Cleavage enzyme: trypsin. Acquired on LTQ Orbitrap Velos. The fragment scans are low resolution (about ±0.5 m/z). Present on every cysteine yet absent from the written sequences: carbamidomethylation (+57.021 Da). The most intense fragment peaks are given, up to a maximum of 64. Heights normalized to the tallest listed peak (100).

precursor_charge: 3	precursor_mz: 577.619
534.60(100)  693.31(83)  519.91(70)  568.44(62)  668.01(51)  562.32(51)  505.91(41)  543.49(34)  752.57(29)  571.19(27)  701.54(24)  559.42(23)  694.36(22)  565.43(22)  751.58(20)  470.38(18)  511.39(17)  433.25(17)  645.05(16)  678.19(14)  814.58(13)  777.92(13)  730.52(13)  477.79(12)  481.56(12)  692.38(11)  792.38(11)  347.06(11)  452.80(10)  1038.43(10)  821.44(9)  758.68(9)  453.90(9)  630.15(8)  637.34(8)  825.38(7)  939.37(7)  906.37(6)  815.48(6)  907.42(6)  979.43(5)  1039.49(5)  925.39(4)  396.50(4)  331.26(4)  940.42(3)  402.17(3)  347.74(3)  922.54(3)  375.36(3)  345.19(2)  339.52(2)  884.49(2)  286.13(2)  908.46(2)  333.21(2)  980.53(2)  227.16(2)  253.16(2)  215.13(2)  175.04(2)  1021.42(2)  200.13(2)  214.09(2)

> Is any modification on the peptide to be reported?
Yes, list a heavy SILAC label on R14.

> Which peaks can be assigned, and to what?
286.13 (y2), 433.25 (y3), 470.38 (b8^2), 519.91 (b9^2), 562.32 (y4), 637.34 (b5), 693.31 (y5), 792.38 (y6), 825.38 (b7), 906.37 (y7), 939.37 (b8), 940.42 (b8 13C), 1038.43 (b9), 1039.49 (b9 13C)

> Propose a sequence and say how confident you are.
LCHLLGMNVMEFTR[+10.0083] 99%

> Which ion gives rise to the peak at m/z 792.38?
m/z 792.38: y6, the last 6 residues (VMEFTR), charge 1+.

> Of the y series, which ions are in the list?
y2, y3, y4, y5, y6 and y7.

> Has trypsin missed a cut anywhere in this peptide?
Zero missed sites.

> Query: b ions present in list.
b5, b7, b8 and b9.